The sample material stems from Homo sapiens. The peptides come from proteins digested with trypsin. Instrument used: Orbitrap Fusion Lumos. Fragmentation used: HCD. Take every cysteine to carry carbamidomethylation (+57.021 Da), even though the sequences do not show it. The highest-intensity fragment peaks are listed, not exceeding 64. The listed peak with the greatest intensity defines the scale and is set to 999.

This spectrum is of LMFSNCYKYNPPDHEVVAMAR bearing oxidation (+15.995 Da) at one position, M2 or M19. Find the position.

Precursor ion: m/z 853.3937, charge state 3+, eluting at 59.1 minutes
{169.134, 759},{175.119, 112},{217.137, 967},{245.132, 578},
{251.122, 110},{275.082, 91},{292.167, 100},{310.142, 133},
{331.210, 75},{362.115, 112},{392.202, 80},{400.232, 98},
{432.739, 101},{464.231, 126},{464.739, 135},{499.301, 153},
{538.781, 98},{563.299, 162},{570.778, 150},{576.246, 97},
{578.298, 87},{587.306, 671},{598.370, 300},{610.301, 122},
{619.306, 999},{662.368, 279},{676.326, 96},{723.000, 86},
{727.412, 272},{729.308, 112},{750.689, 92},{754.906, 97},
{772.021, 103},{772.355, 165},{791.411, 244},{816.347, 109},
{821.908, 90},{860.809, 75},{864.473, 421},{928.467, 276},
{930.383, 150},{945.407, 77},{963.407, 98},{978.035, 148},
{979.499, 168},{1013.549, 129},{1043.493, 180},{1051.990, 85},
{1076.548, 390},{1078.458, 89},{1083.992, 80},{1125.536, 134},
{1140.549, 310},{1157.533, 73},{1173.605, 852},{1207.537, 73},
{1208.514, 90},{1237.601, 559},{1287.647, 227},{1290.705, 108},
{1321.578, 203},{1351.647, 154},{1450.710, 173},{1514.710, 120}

Localization to M19 is in line with b2 at 245.132, y11(2+) at 619.306 and y11 at 1237.601; localization to M2 is not. Result: site M19, LMFSNCYKYNPPDHEVVAM[+15.9949]AR.

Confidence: very high, 99%
Annotation:
| m/z | ion |
|---|---|
| 175.119 | y1 |
| 217.137 | a2 |
| 245.132 | b2 |
| 275.082 | NC internal |
| 292.167 | YK internal |
| 310.142 | PPD internal |
| 362.115 | SNC internal |
| 392.202 | b3 |
| 400.232 | y4-CH4SO |
| 432.739 | y8-CH4SO(2+) |
| 464.231 | y4 |
| 464.739 | y8(2+) |
| 499.301 | y5-CH4SO |
| 538.781 | y10-CH4SO(2+) |
| 563.299 | y5 |
| 570.778 | y10(2+) |
| 576.246 | b5-NH3 |
| 587.306 | y11-CH4SO(2+) |
| 598.370 | y6-CH4SO |
| 610.301 | y11-H2O(2+) |
| 619.306 | y11(2+) |
| 662.368 | y6 |
| 676.326 | y12(2+) |
| 723.000 | y18(3+) |
| 727.412 | y7-CH4SO |
| 772.021 | y19(3+) |
| 772.355 | y19(3+) iso1 |
| 791.411 | y7 |
| 821.908 | y14(2+) |
| 864.473 | y8-CH4SO |
| 928.467 | y8 |
| 979.499 | y9-CH4SO |
| 1043.493 | y9 |
| 1051.990 | y18-CH4SO(2+) |
| 1076.548 | y10-CH4SO |
| 1083.992 | y18(2+) |
| 1140.549 | y10 |
| 1157.533 | y19(2+) |
| 1173.605 | y11-CH4SO |
| 1207.537 | b9 |
| 1237.601 | y11 |
| 1287.647 | y12-CH4SO |
| 1321.578 | b10 |
| 1351.647 | y12 |
| 1450.710 | y13-CH4SO |
| 1514.710 | y13 |